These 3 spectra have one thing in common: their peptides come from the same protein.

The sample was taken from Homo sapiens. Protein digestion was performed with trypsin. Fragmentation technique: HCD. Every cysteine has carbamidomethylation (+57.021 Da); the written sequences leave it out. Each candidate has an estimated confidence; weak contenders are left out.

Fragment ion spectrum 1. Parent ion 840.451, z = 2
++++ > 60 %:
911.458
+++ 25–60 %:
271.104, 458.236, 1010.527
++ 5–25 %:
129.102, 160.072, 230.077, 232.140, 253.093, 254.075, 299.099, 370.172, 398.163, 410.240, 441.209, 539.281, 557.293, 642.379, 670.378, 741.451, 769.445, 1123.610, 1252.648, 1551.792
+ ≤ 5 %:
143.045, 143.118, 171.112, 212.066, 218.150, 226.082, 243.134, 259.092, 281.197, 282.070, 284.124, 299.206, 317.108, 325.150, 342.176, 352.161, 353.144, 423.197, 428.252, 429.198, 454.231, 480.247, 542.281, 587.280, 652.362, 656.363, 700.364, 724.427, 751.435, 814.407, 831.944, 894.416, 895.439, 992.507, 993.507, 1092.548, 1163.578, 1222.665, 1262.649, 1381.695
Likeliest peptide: KGLEEIVPNLEPEGR 99%
Ions assigned: y2 (232.14), y4 (458.24), y5 (587.28), y6 (700.36), y7 (814.41), y8 (911.46), y9 (1010.53), y10 (1123.61), y11 (1252.65), y12 (1381.70), y14 (1551.79), b3 (299.21), b4 (428.25), b5 (557.29), b6 (670.38), b7 (769.45), b11 (1222.67), y4-NH3 (441.21), y9-H2O (992.51), y9-NH3 (993.51), b3-H2O (281.20), b4-H2O (410.24), b5-H2O (539.28), b6-H2O (652.36), b7-H2O (751.44), a6 (642.38), a7 (741.45), prec-NH3 2+ (831.94), internal-GL-CO (143.12), internal-GL (171.11), internal-LE (243.13), internal-EE (259.09), internal-PEG (284.12), internal-GLEE (429.20), internal-PNLE (454.23)

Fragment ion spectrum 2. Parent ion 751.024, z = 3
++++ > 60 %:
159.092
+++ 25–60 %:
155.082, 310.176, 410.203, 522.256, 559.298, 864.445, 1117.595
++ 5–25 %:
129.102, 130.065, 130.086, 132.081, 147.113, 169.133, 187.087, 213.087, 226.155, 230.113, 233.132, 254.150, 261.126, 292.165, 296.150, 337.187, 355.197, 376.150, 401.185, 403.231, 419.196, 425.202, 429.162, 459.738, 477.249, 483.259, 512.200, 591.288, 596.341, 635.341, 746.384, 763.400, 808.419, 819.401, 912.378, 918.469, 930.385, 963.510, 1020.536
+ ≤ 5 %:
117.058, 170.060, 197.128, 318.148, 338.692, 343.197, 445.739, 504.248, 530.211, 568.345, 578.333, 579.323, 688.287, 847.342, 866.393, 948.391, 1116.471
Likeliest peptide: M[+15.9949]LGTPSEDTWPGVTQLPDYK 99%
Ions assigned: y1 (147.11), y2 (310.18), y3 (425.20), y4 (522.26), y5 (635.34), y6 (763.40), y7 (864.45), y8 (963.51), y9 (1020.54), y10 (1117.60), y10 2+ (559.30), b2 (261.13), b3 (318.15), b4 (419.20), b8 (847.34), b9 (948.39), y1-H2O (129.10), y1-NH3 (130.09), y2-H2O (292.17), y4-H2O (504.25), b2-CH4SO (197.13), b3-CH4SO (254.15), b4-CH4SO (355.20), b4-H2O (401.19), b9-H2O (930.39), b10-H2O (1116.47), a2 (233.13), internal-PG (155.08), internal-PD (213.09), internal-TQ (230.11), internal-TQL (343.20), internal-PDY (376.15), internal-PSED (429.16), internal-PGVTQ (483.26), internal-PSEDT (530.21), internal-PGVTQL (596.34), immonium W (159.09)

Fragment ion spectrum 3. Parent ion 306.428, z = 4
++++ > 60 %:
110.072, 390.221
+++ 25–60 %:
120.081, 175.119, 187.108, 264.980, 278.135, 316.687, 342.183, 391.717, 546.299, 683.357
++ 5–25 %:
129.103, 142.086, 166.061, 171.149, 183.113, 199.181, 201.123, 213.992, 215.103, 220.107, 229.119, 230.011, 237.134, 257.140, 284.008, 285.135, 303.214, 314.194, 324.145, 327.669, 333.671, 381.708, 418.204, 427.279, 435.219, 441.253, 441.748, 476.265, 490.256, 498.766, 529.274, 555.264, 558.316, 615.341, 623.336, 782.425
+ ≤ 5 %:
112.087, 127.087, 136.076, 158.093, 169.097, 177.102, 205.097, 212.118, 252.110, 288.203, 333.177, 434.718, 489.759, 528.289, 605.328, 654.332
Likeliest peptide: LLDVVHNERK 99%
Ions assigned: y2 (303.21), y4 (546.30), y5 (683.36), y5 2+ (342.18), y6 (782.43), y6 2+ (391.72), y7 2+ (441.25), y8 2+ (498.77), y1-H2O (129.10), y4-H2O (528.29), y4-NH3 (529.27), y5-H2O 2+ (333.18), y5-NH3 2+ (333.67), y8-H2O 2+ (489.76), y8-NH3 2+ (490.26), a2 (199.18), immonium H (110.07), immonium R-NH3 (112.09)

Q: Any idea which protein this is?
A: Cyclin-dependent kinase 3 (CDK3, Q00526).

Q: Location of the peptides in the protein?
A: LLDVVHNERK (66-75), MLGTPSEDTWPGVTQLPDYK (218-237), KGLEEIVPNLEPEGR (246-260).

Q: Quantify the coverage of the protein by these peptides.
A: 15% (45 of 305 residues).